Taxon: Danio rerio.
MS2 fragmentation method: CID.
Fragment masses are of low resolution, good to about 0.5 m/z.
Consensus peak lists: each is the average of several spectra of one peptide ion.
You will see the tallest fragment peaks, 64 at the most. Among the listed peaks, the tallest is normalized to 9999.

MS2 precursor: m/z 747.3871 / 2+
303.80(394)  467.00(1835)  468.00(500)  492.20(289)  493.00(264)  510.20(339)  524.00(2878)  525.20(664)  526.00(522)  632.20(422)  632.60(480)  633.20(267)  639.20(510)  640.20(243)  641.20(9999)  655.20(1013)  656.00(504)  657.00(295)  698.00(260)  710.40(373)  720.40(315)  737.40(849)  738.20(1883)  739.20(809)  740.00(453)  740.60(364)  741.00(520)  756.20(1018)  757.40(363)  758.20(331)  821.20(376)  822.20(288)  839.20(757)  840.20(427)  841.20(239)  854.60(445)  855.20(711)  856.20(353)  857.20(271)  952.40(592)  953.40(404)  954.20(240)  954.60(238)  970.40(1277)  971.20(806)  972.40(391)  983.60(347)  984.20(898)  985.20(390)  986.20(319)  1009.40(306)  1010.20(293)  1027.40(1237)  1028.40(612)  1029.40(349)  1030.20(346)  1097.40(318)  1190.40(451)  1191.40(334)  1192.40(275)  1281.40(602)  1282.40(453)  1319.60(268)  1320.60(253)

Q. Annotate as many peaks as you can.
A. 467.00 = y3; 468.00 = y3 M+1; 492.20 = b5-H2O; 510.20 = b5; 524.00 = y4; 639.20 = b6; 640.20 = b6 M+1; 641.20 = y11 2+; 655.20 = y5; 756.20 = y6; 821.20 = b8-H2O; 839.20 = b8; 840.20 = b8 M+1; 855.20 = y7; 856.20 = y7 M+1; 952.40 = b9-H2O; 953.40 = b9-H2O M+1; 970.40 = b9; 984.20 = y8; 985.20 = y8 M+1; 1009.40 = b10-H2O; 1027.40 = b10; 1028.40 = b10 M+1; 1097.40 = y9; 1190.40 = b11; 1191.40 = b11 M+1; 1281.40 = y11; 1282.40 = y11 M+1; 1319.60 = b12; 1320.60 = b12 M+1

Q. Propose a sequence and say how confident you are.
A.
1. VLPSLEVTMGYER, probability 0.99

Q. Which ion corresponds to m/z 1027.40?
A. m/z 1027.40, ion b10, the first 10 residues (VLPSLEVTMG), charge 1+.

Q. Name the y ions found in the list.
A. y3, y4, y5, y6, y7, y8, y9 and y11.

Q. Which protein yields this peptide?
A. ES1 protein, mitochondrial (es1, Q90257), residues 183 to 195.